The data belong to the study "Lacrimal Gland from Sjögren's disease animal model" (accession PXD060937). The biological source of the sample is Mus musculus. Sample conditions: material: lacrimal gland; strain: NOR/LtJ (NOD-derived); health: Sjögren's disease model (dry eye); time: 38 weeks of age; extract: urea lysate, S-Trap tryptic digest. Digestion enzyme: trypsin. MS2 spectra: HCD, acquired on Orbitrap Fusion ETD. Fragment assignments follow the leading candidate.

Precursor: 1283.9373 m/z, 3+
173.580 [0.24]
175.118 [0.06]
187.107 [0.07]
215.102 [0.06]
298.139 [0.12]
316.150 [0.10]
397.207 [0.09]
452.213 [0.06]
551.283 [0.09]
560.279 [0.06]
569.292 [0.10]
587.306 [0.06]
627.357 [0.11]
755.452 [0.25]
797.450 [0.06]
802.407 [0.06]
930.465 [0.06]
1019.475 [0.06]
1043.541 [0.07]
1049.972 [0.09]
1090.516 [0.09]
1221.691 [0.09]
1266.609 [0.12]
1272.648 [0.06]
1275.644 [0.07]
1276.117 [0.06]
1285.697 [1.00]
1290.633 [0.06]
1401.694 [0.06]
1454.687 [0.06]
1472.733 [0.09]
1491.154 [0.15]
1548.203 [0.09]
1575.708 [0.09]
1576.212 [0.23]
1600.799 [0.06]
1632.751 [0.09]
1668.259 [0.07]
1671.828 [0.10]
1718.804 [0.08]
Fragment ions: 175.118 [y_1] | 187.107 [a_2] | 215.102 [b_2] | 298.139 [b_3-H2O] | 316.150 [b_3] | 397.207 [b_4-H2O] | 569.292 [b_6-H2O] | 587.306 [b_6] | 627.357 [y_5] | 755.452 [y_6] | 1019.475 [y_8] | 1090.516 [y_9] | 1290.633 [y_11] | 1575.708 [y_27 2+] | 1576.212 [y_27 2+ 13C]
Sequence: DVTVTAIGIGDMFHETHESENLYSIAC(mmts)DKPQQVR (prob. 90%)
Monoisotopic mass: 3848.7808 Da
Error: +2.4 ppm
Bonds covered: 10 of 33
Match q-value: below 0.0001
Protein: Collagen alpha-2(VI) chain (Col6a2, Q02788)
Taxon: Mus musculus
Precursor neutral mass: 3848.790 Da